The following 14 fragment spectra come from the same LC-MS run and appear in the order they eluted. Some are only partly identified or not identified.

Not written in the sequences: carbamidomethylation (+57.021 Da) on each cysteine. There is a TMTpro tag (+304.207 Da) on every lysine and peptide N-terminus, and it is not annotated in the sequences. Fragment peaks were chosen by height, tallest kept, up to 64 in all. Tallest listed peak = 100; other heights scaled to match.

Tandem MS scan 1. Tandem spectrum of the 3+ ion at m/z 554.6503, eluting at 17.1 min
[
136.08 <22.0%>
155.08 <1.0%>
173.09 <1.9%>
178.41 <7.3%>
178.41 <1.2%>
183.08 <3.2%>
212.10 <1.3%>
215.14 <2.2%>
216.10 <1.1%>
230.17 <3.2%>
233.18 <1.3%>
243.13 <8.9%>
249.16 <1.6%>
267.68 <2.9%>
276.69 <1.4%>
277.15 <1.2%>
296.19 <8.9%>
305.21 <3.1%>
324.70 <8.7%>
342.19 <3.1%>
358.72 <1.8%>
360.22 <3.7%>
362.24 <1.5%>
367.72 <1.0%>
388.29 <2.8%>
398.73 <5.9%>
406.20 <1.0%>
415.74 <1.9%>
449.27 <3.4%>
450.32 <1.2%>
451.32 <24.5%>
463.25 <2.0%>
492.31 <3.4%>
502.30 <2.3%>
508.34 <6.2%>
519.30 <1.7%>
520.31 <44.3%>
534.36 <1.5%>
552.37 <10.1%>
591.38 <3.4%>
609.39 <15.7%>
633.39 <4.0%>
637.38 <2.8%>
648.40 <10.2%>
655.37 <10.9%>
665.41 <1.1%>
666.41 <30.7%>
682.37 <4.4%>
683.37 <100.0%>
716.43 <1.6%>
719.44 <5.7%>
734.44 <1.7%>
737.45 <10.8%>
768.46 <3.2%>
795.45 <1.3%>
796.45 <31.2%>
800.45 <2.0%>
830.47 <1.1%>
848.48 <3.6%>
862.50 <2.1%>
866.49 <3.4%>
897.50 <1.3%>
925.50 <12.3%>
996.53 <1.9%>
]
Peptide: GSAYLEAGGTK
Estimated confidence: confident, 99%
Formula: C61[13C]14H122N14[15N]4O23 | Explained intensity: 85% | Cleavages seen: 10 of 10
What each peak is:
136.08: immonium Y
215.14: int. LE-CO
216.10: int. GGT
243.13: int. LE
249.16: int. YL-CO
267.68: y2-H2O 2+
276.69: y2 2+
277.15: int. YL
296.19: y3-H2O 2+
305.21: cleaved tag
324.70: y4-H2O 2+
360.22: y5-H2O 2+
362.24: b1
406.20: int. YLE
449.27: b2
451.32: y1
492.31: a3
502.30: b3-H2O
520.31: b3
534.36: y2-H2O
552.37: y2
591.38: y3-H2O
609.39: y3
648.40: y4-H2O
655.37: a4
666.41: y4
683.37: b4
719.44: y5-H2O
737.45: y5
768.46: a5
796.45: b5
848.48: y6-H2O
866.49: y6
897.50: a6
925.50: b6
996.53: b7

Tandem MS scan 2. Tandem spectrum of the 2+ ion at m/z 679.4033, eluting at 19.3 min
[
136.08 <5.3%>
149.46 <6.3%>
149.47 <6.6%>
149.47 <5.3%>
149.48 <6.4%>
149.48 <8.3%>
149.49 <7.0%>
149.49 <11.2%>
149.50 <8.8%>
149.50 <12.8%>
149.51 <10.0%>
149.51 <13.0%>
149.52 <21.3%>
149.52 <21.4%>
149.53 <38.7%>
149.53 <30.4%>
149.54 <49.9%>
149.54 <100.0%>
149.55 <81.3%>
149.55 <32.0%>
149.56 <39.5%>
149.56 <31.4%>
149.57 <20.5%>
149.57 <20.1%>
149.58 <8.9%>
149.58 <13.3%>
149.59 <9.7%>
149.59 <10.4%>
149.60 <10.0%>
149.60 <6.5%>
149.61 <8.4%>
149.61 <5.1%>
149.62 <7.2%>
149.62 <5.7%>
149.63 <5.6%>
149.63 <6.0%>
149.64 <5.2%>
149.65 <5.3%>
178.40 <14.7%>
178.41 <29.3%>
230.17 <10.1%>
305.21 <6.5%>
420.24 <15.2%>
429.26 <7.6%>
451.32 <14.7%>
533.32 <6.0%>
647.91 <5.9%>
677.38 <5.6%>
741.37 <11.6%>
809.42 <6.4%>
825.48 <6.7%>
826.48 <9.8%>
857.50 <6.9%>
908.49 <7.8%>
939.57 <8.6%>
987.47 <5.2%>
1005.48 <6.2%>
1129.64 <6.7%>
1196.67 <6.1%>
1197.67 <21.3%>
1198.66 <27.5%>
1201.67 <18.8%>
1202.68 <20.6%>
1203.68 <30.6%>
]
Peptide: DTGVMVK
Estimated confidence: probable, 90%
Formula: C47[13C]14H106N10[15N]4O17S | Explained intensity: 4% | Cleavages seen: 3 of 6
What each peak is:
305.21: cleaved tag
420.24: b1
451.32: y1
677.38: b4

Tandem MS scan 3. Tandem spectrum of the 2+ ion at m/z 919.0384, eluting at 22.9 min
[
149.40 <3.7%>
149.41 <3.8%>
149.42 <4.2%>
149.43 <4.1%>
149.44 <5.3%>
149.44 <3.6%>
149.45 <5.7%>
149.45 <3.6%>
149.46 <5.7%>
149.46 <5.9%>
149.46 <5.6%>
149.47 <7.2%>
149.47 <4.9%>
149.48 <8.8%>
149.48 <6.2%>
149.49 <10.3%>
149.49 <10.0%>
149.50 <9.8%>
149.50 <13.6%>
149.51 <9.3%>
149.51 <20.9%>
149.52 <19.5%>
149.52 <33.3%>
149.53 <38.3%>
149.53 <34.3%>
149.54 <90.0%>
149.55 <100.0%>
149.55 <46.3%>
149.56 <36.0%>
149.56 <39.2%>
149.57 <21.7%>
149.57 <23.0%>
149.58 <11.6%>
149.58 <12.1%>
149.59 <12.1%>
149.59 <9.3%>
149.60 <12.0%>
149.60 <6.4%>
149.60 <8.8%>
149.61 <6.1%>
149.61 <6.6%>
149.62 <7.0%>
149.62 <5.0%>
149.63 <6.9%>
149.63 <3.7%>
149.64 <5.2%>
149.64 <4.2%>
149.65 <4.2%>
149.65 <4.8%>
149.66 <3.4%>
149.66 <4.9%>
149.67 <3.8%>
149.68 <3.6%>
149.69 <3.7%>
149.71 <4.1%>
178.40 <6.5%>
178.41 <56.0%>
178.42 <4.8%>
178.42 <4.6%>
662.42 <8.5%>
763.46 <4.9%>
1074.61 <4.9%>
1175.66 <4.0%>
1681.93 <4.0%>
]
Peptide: LEGQATAVTPNK
Estimated confidence: possible, 60%
What each peak is:
662.42: y3
763.46: y4
1074.61: b8
1175.66: b9

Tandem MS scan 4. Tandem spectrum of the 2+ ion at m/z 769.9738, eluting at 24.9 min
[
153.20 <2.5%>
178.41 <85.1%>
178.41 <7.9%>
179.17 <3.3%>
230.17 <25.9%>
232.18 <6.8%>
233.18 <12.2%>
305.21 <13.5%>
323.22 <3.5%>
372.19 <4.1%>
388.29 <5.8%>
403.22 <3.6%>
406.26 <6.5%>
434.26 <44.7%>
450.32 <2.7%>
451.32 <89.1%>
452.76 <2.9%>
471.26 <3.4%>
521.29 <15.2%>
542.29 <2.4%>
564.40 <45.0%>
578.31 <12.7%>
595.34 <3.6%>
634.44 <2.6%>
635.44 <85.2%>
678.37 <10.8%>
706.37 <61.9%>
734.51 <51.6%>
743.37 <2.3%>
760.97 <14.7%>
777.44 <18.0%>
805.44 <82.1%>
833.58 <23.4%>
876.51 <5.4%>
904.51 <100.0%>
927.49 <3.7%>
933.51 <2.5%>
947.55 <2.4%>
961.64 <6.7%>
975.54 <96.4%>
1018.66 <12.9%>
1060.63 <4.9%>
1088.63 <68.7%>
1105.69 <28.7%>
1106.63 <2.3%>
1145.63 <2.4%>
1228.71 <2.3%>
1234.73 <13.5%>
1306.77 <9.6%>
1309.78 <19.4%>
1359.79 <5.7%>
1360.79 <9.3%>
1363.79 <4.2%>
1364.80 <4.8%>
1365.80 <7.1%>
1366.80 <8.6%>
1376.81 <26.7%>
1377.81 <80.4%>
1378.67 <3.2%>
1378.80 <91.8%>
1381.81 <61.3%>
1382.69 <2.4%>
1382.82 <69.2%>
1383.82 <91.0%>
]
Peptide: ESGQVVAIK
Estimated confidence: confident, 99%
Formula: C56[13C]14H121N13[15N]4O20 | Explained intensity: 56% | Cleavages seen: 8 of 8
What each peak is:
305.21: cleaved tag
372.19: int. SGQV
406.26: a1
434.26: b1
451.32: y1
521.29: b2
564.40: y2
578.31: b3
635.44: y3
678.37: a4
706.37: b4
734.51: y4
760.97: precursor-H2O 2+
777.44: a5
805.44: b5
833.58: y5
876.51: a6
904.51: b6
947.55: a7
961.64: y6
975.54: b7
1018.66: y7
1060.63: a8
1088.63: b8
1105.69: y8

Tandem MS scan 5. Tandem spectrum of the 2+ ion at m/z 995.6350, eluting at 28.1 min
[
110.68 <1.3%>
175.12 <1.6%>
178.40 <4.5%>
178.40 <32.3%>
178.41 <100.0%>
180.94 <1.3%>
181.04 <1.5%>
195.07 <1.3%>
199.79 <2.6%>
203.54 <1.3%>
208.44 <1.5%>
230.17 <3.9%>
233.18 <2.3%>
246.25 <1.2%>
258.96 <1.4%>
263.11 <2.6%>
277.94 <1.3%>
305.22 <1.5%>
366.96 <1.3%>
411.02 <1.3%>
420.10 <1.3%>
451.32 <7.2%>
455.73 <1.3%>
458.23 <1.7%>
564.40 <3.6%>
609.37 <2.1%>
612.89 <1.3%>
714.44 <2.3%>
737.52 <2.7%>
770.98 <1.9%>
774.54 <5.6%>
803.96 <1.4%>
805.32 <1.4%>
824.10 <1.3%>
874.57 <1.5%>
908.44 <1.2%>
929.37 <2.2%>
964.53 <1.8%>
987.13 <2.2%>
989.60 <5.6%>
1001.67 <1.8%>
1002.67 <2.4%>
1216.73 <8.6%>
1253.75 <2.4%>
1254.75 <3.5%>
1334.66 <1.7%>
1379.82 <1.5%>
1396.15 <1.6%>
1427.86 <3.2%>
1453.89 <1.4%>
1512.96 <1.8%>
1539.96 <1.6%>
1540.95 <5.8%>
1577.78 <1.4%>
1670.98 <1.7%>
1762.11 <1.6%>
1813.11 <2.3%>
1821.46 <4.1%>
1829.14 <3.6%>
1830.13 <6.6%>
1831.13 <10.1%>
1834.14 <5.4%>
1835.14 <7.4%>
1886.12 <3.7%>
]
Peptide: KHDLNPLIK
Estimated confidence: probable, 90%
Formula: C73[13C]21H159N17[15N]6O22 | Explained intensity: 16% | Cleavages seen: 6 of 8
What each peak is:
305.22: cleaved tag
451.32: y1
564.40: y2
737.52: b1
774.54: y4
874.57: b2
987.13: precursor-NH3 2+
989.60: b3
1001.67: y6
1216.73: b5
1253.75: y8
1254.75: y8 13C
1539.96: b8

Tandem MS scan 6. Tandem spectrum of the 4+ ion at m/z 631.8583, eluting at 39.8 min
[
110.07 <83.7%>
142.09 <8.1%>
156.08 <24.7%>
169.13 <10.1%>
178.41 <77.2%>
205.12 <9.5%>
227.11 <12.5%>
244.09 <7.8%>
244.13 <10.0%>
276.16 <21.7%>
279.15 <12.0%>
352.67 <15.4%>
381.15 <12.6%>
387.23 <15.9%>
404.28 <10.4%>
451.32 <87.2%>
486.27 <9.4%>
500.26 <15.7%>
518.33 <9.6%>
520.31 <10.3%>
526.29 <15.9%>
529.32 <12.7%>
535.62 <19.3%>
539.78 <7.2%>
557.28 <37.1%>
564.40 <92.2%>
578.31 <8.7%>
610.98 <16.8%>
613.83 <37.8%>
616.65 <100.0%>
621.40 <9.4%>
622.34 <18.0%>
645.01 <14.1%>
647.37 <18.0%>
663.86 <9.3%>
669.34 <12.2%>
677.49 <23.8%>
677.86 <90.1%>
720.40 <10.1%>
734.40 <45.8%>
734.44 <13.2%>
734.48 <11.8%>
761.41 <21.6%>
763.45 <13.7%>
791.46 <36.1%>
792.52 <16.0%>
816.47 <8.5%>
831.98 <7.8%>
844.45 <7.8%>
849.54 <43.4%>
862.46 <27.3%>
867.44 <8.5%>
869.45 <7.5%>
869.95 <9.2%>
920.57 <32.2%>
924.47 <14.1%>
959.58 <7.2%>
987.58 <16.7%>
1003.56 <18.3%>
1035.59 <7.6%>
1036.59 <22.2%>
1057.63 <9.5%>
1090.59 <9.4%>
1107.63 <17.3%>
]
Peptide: VNENTHNLQIHAGDILK
Estimated confidence: confident, 99%
Formula: C98[13C]14H184N28[15N]4O33 | Explained intensity: 63% | Cleavages seen: 16 of 16
What each peak is:
110.07: immonium H
244.09: int. NE
381.15: int. HAGD
404.28: b1
451.32: y1
500.26: b6 2+
518.33: b2
529.32: y7 2+
535.62: b11 3+
557.28: b7 2+
564.40: y2
578.31: b13 3+
613.83: b8 2+
616.65: b14 3+
647.37: b3
669.34: b9-NH3 2+
677.49: y3
677.86: b9 2+
734.40: b10 2+
761.41: b4
763.45: y11 2+
792.52: y4
831.98: y12 2+
844.45: b5-H2O
849.54: y5
862.46: b5
920.57: y6
924.47: b14 2+
1057.63: y7

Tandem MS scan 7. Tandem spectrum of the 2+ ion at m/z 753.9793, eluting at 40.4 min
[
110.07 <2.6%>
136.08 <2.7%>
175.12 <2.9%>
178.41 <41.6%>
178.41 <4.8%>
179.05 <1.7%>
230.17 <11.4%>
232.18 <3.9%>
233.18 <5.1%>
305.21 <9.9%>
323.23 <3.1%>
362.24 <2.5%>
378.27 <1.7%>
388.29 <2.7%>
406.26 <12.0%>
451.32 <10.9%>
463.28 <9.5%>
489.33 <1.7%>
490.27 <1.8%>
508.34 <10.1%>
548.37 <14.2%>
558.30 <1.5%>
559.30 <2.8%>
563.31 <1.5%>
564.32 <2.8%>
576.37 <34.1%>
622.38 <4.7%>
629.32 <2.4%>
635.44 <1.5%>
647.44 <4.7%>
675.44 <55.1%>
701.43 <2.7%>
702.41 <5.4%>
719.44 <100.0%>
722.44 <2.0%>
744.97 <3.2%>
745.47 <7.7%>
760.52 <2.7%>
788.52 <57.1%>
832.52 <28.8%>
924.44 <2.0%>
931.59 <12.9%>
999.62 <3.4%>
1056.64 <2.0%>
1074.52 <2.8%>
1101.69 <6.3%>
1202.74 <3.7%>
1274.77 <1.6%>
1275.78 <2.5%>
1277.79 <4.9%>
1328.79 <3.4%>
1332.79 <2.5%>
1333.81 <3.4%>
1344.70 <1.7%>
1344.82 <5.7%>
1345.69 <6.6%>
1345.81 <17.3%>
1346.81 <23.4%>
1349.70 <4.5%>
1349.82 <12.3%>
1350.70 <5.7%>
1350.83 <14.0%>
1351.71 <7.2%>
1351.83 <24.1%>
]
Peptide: TGIVLPNGK
Estimated confidence: confident, 99%
Formula: C56[13C]14H121N13[15N]4O18 | Explained intensity: 61% | Cleavages seen: 8 of 8
What each peak is:
305.21: cleaved tag
378.27: a1
406.26: b1
451.32: y1
463.28: b2
508.34: y2
548.37: a3
576.37: b3
622.38: y3
647.44: a4
675.44: b4
701.43: y4-H2O
702.41: y4-NH3
719.44: y4
744.97: precursor-H2O 2+
745.47: precursor-NH3 2+
760.52: a5
788.52: b5
832.52: y5
931.59: y6
999.62: b7
1056.64: b8
1101.69: y8

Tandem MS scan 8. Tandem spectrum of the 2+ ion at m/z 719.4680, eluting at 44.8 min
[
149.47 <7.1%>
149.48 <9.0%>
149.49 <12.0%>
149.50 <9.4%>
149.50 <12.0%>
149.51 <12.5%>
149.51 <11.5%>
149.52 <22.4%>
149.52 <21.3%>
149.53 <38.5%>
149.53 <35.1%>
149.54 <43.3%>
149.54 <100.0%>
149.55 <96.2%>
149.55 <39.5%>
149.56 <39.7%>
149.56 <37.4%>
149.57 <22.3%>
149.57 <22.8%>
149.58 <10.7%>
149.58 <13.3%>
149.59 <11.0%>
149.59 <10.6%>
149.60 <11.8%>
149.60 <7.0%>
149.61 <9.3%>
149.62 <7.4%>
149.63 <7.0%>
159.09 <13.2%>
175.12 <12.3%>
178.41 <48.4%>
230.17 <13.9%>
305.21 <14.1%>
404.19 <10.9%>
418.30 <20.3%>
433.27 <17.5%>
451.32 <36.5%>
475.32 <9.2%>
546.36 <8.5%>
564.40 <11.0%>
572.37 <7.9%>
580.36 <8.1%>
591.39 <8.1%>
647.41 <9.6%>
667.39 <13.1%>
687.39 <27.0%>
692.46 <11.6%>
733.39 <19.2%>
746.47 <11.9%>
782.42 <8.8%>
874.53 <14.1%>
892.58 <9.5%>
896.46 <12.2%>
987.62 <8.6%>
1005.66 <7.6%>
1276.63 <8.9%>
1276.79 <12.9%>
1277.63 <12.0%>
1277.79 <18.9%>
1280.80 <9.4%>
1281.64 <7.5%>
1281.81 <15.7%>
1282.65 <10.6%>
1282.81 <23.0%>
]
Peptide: QLTVQLK
Estimated confidence: probable, 90%
Formula: C53[13C]14H118N12[15N]4O17 | Explained intensity: 13% | Cleavages seen: 6 of 6
What each peak is:
305.21: cleaved tag
433.27: b1
451.32: y1
546.36: b2
564.40: y2
647.41: b3
692.46: y3
746.47: b4
874.53: b5
892.58: y5
987.62: b6
1005.66: y6

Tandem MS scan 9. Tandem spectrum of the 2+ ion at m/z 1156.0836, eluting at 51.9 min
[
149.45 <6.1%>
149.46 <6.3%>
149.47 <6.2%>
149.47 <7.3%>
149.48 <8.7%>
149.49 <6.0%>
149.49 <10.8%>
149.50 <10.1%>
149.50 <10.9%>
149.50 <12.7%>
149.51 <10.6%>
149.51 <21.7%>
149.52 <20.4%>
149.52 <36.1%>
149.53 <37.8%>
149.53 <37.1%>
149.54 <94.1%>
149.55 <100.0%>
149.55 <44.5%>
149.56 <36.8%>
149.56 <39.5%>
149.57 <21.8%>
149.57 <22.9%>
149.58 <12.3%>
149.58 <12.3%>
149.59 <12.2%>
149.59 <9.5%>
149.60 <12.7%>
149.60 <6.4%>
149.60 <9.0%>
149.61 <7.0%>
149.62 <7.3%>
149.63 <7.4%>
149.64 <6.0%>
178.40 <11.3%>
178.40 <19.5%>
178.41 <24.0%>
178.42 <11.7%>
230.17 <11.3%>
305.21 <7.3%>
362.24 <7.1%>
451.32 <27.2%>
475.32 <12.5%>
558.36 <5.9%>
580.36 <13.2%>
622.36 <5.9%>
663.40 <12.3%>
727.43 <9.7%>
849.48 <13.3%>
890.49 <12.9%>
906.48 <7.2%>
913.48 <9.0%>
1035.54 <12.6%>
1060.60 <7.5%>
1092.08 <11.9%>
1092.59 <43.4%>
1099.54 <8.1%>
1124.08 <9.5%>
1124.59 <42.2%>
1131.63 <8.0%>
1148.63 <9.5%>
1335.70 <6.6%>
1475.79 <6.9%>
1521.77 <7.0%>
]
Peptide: GLM(ox)YQWIEQDM(ox)EK
Estimated confidence: probable, 90%
Formula: C90[13C]14H161N19[15N]4O31S2 | Explained intensity: 12% | Cleavages seen: 6 of 12
What each peak is:
305.21: cleaved tag
362.24: b1
451.32: y1
475.32: b2
558.36: b3-CH4SO
580.36: y2
622.36: b3
663.40: y3-CH4SO
849.48: b5-CH4SO
906.48: y5-CH4SO
913.48: b5
1124.08: precursor-CH4SO 2+

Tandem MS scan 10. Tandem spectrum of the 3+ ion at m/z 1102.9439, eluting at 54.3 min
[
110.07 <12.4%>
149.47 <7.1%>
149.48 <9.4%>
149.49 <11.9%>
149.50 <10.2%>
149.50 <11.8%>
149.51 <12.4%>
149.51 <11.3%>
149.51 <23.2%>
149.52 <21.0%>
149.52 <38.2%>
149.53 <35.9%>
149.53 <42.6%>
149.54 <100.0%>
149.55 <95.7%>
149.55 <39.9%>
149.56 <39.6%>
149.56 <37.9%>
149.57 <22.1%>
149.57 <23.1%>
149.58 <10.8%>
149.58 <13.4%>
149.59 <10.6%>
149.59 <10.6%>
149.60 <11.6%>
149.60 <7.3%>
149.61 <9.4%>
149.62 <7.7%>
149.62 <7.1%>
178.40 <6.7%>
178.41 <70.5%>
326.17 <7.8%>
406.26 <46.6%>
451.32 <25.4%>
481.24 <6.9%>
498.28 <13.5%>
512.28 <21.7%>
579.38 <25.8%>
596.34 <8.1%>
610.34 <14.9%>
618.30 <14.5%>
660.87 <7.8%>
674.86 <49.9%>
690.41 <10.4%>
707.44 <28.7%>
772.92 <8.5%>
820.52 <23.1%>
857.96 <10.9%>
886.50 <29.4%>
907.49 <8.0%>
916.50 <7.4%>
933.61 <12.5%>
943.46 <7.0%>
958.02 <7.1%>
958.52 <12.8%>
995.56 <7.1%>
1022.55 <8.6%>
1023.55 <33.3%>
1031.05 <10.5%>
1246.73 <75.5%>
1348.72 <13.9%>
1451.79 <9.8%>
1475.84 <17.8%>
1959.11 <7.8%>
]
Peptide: TPPTANHPVEPVTSVTQPSELLQQK
Estimated confidence: confident, 99%
Formula: C134[13C]14H242N34[15N]4O46 | Explained intensity: 41% | Cleavages seen: 13 of 24
What each peak is:
110.07: immonium H
326.17: int. PVE
406.26: b1
451.32: y1
481.24: int. PPTAN
512.28: b7 2+
579.38: y2
610.34: b9 2+
618.30: int. PPTANH
674.86: b10 2+
690.41: y3-NH3
707.44: y3
772.92: b12 2+
820.52: y4
857.96: b14-H2O 2+
886.50: b6
907.49: b15-H2O 2+
916.50: b15 2+
933.61: y5
958.02: b16-H2O 2+
958.52: b16-H2O 2+ 13C
995.56: a7
1022.55: b17-NH3 2+
1023.55: b7
1031.05: b17 2+
1246.73: y8
1348.72: b10
1475.84: y10
1959.11: y15

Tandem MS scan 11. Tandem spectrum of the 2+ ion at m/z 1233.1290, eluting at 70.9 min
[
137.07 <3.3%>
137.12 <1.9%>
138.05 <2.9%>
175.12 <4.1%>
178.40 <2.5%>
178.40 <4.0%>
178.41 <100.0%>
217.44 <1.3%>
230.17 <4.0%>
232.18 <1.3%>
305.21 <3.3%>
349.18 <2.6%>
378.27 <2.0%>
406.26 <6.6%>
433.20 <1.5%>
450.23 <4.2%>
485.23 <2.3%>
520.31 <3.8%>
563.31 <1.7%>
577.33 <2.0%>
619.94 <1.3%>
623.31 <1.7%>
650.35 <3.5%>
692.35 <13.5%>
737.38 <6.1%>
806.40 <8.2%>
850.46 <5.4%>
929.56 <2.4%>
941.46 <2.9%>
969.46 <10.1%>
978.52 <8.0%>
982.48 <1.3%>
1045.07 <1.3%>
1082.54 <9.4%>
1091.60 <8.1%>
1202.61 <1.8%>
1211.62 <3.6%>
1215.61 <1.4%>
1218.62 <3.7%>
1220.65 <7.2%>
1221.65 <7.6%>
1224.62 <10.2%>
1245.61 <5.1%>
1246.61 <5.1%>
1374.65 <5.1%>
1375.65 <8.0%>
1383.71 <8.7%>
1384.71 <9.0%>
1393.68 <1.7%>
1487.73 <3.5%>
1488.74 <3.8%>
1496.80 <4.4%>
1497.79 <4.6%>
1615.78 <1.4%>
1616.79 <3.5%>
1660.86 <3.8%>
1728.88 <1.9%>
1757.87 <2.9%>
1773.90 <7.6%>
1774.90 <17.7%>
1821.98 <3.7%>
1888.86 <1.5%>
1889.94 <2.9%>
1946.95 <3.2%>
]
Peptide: TNGDNYLYEIQLSSITSSR
Estimated confidence: confident, 99%
Formula: C100[13C]7H170N26[15N]2O38 | Explained intensity: 52% | Cleavages seen: 17 of 18
What each peak is:
175.12: y1
305.21: cleaved tag
349.18: y3
378.27: a1
406.26: b1
433.20: y4-NH3
450.23: y4
520.31: b2
563.31: y5
577.33: b3
650.35: y6
692.35: b4
737.38: y7
806.40: b5
850.46: y8
941.46: a6
969.46: b6
978.52: y9
1082.54: b7
1091.60: y10
1220.65: y11
1221.65: y11 13C
1224.62: precursor-NH3 2+
1245.61: b8
1246.61: b8 13C
1374.65: b9
1375.65: b9 13C
1383.71: y12
1384.71: y12 13C
1487.73: b10
1488.74: b10 13C
1496.80: y13
1497.79: y13 13C
1615.78: b11
1728.88: b12
1773.90: y15

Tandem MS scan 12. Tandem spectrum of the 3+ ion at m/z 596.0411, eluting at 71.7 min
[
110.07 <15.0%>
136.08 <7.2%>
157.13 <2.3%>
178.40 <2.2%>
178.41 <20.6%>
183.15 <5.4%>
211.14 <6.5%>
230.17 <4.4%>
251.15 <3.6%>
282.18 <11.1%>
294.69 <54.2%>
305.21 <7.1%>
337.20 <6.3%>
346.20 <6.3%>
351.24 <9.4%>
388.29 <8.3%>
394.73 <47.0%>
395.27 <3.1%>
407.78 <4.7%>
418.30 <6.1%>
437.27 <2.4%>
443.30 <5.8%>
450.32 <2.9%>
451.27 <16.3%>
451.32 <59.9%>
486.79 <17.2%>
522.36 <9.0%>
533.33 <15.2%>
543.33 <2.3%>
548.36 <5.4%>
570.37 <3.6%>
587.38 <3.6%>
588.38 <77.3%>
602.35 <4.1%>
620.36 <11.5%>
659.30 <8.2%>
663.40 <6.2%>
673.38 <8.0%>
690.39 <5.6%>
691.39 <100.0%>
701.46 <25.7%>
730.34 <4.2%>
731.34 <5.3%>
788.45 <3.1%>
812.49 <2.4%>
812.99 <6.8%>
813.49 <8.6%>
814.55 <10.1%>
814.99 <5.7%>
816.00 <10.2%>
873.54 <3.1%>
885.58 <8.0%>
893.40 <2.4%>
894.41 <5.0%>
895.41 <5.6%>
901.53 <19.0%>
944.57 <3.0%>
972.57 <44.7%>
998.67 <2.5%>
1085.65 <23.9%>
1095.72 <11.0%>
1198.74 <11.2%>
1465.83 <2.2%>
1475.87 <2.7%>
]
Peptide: IDSAPLALLHK
Estimated confidence: confident, 99%
Formula: C70[13C]14H142N16[15N]4O21 | Explained intensity: 72% | Cleavages seen: 10 of 10
What each peak is:
110.07: immonium H
183.15: int. PL-CO
211.14: int. PL
251.15: int. LH
282.18: int. APL
294.69: y2 2+
305.21: cleaved tag
351.24: y3 2+
395.27: int. PLAL
407.78: y4 2+
418.30: b1
443.30: y5 2+
451.32: y1
533.33: b2
548.36: y7 2+
570.37: y2-H2O
588.38: y2
602.35: b3-H2O
620.36: b3
663.40: a4
673.38: b4-H2O
691.39: b4
701.46: y3
788.45: b5
814.55: y4
873.54: a6
885.58: y5
901.53: b6
944.57: a7
972.57: b7
998.67: y6
1085.65: b8
1095.72: y7
1198.74: b9

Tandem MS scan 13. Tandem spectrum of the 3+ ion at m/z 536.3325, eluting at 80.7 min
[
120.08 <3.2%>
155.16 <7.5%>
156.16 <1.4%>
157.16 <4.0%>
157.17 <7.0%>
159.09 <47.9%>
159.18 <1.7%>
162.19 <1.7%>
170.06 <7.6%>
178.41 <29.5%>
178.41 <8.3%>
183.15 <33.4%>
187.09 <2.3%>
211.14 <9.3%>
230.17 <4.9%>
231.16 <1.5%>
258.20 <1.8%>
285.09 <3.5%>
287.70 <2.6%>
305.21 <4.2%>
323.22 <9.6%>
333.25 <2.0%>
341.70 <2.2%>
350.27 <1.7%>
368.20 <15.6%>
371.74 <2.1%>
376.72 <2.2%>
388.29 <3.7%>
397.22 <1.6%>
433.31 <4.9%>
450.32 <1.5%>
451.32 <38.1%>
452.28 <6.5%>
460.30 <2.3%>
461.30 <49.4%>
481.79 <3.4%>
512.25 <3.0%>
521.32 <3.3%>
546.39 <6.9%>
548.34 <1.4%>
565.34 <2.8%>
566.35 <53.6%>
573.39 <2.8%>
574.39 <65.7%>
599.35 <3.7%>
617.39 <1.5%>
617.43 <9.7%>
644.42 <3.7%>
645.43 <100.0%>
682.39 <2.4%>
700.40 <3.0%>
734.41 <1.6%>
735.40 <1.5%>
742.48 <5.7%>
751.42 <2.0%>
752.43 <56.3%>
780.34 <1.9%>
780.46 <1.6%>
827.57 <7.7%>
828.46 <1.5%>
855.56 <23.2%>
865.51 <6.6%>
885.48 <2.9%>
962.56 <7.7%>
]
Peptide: VGLAPLPGM(ox)K
Estimated confidence: confident, 99%
Formula: C61[13C]14H129N13[15N]4O18S | Explained intensity: 64% | Cleavages seen: 6 of 9
What each peak is:
183.15: int. PL-CO
211.14: int. PL
305.21: cleaved tag
368.20: y4-NH3 2+
376.72: y4 2+
433.31: a2
451.32: y1
461.30: b2
481.79: y6 2+
512.25: int. PLPGM(ox)
546.39: a3
574.39: b3
617.43: a4
645.43: b4
734.41: y4-H2O
735.40: y4-NH3
742.48: b5
752.43: y4
827.57: a6
855.56: b6
865.51: y5
962.56: y6

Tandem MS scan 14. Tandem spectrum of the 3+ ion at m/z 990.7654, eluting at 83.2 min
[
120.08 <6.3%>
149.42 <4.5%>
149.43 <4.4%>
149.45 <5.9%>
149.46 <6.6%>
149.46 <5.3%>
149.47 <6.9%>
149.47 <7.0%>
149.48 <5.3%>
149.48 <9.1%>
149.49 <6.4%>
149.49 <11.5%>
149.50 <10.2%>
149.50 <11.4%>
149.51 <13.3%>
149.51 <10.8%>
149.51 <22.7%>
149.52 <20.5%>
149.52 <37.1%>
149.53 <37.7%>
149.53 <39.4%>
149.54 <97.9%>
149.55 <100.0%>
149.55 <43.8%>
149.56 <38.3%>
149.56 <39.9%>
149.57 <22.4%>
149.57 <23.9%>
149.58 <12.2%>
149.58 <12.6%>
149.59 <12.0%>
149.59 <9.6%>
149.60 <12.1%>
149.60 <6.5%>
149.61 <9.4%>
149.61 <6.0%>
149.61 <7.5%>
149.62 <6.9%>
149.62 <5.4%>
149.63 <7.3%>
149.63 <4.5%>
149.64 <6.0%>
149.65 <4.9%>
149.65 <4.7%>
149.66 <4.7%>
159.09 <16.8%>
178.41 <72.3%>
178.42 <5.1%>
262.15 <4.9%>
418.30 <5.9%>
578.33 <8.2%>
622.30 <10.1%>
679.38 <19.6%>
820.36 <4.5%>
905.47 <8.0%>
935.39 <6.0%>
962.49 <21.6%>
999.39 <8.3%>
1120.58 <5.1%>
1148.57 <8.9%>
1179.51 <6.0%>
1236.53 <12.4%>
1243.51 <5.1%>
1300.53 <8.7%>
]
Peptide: LCTPEGWFSCQGPFDM(ox)DSCLSR
Estimated confidence: probable, 90%
Formula: C120[13C]7H189N31[15N]2O41S4 | Explained intensity: 16% | Cleavages seen: 11 of 21
What each peak is:
120.08: immonium F
159.09: immonium W
262.15: y2
418.30: b1
578.33: b2
622.30: y5
679.38: b3
820.36: y7-CH4SO
905.47: b5
935.39: y8-CH4SO
962.49: b6
999.39: y8
1120.58: a7
1148.57: b7
1179.51: y10-CH4SO
1236.53: y11-CH4SO
1243.51: y10
1300.53: y11

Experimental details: Taxonomy: Homo sapiens. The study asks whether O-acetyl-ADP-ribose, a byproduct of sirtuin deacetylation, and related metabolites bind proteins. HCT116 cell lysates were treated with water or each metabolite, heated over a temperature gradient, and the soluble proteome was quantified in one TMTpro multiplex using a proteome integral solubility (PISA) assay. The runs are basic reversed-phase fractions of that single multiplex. Enzymatic digestion was performed using trypsin. For these measurements the instrument was Orbitrap Fusion Lumos and fragmentation was done by HCD.